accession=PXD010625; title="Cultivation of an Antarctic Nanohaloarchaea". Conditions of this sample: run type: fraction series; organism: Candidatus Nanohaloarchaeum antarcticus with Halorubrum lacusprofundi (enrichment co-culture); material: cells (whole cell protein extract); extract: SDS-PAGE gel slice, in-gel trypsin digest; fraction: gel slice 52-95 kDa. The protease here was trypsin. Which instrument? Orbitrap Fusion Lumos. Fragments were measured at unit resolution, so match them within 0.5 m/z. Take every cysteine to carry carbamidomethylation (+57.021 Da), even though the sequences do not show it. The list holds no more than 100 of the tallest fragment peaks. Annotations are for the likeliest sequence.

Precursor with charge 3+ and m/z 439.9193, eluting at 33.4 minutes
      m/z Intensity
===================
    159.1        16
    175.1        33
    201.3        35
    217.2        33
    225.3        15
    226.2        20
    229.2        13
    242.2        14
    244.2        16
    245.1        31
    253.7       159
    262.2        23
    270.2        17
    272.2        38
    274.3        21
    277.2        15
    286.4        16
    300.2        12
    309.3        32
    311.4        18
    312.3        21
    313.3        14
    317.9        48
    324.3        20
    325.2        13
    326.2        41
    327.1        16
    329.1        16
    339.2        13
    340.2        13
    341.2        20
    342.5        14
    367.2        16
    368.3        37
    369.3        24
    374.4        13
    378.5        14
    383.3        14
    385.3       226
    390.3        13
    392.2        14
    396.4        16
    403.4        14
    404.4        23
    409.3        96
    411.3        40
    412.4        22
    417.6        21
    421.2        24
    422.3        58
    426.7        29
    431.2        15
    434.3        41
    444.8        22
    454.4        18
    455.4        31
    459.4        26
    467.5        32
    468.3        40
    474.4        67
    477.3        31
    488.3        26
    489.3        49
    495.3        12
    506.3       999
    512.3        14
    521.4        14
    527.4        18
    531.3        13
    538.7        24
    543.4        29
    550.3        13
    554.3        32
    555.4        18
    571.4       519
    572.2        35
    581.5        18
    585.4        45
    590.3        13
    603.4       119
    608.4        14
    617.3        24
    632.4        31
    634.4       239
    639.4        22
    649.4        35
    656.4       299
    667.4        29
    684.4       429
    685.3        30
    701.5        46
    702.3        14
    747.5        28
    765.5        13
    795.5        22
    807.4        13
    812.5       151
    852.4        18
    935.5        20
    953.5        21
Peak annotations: 175.1 y1, 253.7 y4^2, 262.2 y2, 317.9 y5^2, 368.3 b3-NH3, 385.3 b3, 409.3 y3, 455.4 b7^2, 467.5 y7^2, 488.3 y4-H2O, 489.3 y4-NH3, 506.3 y4, 554.3 b4-NH3, 571.4 b4, 572.2 b4 isotope, 634.4 y5, 656.4 a5, 684.4 b5, 685.3 b5 isotope, 747.5 y6, 812.5 b6
Sequence: RLDWIKPFSR
Confidence: 99%
Calculated monoisotopic mass: 1316.7353 Da | Explained intensity: 65% | Bonds covered: 7 of 9 | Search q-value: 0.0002